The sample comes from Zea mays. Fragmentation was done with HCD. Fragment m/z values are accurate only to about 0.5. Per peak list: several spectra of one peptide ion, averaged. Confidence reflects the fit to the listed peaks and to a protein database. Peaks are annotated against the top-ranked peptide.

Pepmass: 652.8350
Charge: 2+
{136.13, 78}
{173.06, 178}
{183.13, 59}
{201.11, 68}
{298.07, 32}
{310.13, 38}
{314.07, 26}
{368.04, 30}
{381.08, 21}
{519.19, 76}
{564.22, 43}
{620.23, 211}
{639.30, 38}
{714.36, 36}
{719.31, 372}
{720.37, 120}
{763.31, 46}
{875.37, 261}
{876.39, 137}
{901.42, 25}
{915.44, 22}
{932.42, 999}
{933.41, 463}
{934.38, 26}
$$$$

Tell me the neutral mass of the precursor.
In daltons, 1303.655, from (m/z − 1.00728) × 2.

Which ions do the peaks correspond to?
y4 at 519.19; y5 at 620.23; y6 at 719.31; y8 at 875.37; y9 at 932.42; b2 at 173.06; y9-NH3 at 915.44; y6 M+1 at 720.37; y8 M+1 at 876.39; y9 M+1 at 933.41

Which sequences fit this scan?
* GDSIGGVVTC(+57.02)IAR (very strong, 99%)

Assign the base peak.
m/z 932.42 = y9; the last 9 residues (GGVVTCIAR), charge 1+.

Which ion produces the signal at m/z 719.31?
The peak at m/z 719.31 is y6: the last 6 residues (VTCIAR), charge 1+.

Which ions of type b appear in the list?
b2.